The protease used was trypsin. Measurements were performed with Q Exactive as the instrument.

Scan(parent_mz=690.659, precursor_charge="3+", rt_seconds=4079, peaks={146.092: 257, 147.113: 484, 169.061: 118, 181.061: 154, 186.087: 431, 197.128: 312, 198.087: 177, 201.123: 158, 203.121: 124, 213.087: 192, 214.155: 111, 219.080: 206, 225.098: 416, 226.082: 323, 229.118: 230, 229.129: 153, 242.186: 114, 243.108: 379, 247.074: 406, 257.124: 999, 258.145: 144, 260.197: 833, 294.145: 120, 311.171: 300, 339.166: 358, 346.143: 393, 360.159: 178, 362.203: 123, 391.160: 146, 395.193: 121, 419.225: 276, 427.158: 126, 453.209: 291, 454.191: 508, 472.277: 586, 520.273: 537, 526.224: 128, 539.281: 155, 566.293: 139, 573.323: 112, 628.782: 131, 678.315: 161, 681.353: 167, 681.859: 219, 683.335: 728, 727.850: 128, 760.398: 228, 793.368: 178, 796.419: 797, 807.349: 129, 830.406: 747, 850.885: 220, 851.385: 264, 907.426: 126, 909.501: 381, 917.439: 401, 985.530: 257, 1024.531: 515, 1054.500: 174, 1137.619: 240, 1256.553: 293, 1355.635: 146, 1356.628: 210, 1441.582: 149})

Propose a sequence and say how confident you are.
AGQIDMVVSDHSPC(+57.02)TPDLK
ID confidence: 0.99
Lower-ranked matches: -

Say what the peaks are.
257.124 -> b3 | 260.197 -> y2 | 830.406 -> y7 | 472.277 -> y4 | 147.113 -> y1 | 917.439 -> y8 | 346.143 -> internal DMV | 1256.553 -> y11 | 851.385 -> y15^2+ 13C | 850.885 -> y15^2+ | 1356.628 -> y12 13C | 360.159 -> internal IDM | 793.368 -> y14^2+ | 1054.500 -> y9 | 678.315 -> y12^2+ | 229.129 -> a3 | 1355.635 -> y12 | 628.782 -> y11^2+ | 727.850 -> y13^2+ | 907.426 -> y16^2+ | 427.158 -> internal SDHS | 242.186 -> y2-18 | 573.323 -> y5
Likely interfering peptide: QNIDILYTGSQK, 2+, precursor 690.36. Ions: 243.108 -> b2 | 362.203 -> y3 | 419.225 -> y4 | 520.273 -> y5 | 683.335 -> y6 | 796.419 -> y7 | 909.501 -> y8 | 1024.531 -> y9 | 1137.619 -> y10